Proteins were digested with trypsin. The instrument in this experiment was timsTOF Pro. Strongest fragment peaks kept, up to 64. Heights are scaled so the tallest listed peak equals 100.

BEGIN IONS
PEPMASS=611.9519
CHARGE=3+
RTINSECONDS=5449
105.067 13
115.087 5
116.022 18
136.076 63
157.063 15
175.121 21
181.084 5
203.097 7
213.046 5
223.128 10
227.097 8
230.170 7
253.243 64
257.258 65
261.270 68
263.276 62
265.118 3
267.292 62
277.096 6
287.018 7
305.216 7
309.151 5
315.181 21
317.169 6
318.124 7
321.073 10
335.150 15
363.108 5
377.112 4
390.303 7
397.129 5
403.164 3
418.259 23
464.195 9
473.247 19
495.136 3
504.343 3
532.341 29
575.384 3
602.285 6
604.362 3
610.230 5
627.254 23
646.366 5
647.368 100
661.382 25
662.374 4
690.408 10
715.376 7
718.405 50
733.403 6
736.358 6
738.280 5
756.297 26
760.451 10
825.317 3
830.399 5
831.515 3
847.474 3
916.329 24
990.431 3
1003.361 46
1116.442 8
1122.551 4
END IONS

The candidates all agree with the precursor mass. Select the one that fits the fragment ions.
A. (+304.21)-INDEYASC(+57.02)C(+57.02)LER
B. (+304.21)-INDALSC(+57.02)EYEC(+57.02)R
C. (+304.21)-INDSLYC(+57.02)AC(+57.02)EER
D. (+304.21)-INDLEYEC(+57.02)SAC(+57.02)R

Choice B, (+304.21)-INDALSC(+57.02)EYEC(+57.02)R. Matches (b and y ions) = 3 for A, 11 for B, 4 for C and 5 for D.

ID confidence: 99%
Explained peaks:
ion	m/z
y1	175.121
y2	335.150
y3	464.195
y4	627.254
y5	756.297
y6	916.329
y7	1003.361
y8	1116.442
b2	532.341
b3	647.368
b4	718.405
y2-NH3	318.124
y4-NH3	610.230
y5-H2O	738.280
a1	390.303
a2	504.343
a4	690.408
SC(+57.02)E internal	377.112
imm(Y)	136.076
whole tag	305.216